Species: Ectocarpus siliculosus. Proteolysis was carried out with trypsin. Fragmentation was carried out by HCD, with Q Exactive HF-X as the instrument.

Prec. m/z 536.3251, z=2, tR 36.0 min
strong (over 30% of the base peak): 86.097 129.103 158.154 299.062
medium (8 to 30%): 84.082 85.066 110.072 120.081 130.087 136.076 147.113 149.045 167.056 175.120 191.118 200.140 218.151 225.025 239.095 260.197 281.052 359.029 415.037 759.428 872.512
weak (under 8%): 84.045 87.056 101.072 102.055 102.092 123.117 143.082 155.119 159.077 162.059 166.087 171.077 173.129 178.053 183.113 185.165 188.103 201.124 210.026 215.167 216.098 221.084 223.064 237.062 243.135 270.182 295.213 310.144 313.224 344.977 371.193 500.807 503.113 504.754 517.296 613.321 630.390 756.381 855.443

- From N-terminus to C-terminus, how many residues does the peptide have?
  9 residues.

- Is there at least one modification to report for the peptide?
  No, there is none to report.

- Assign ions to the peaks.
  y_1 +K 147.11; y_2 +I 260.20; y_4 +QE 517.30; y_5 +L 630.39; y_6 +E 759.43; y_7 +L 872.51; y_8²⁺ +K 500.81; b_2 +AK 200.14; b_3 +L 313.22; y_1-H2O 129.10; y_1-NH3 130.09; b_2-NH3 183.11; b_3-H2O 295.21; int. ELQ 371.19; immonium E-H2O 84.05; immonium K-NH3 84.08; immonium L/I 86.10; immonium Q 101.07; immonium E 102.06

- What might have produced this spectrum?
  AKLELQEIK 99%

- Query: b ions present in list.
  b2 and b3.

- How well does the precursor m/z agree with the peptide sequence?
  +1.9 ppm, based on a calculated m/z of 536.3241.

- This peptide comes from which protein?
  Light harvesting complex protein (LHCP25, D8LDT7), residues 185 to 193.

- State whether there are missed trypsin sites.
  1, C-terminal to K2.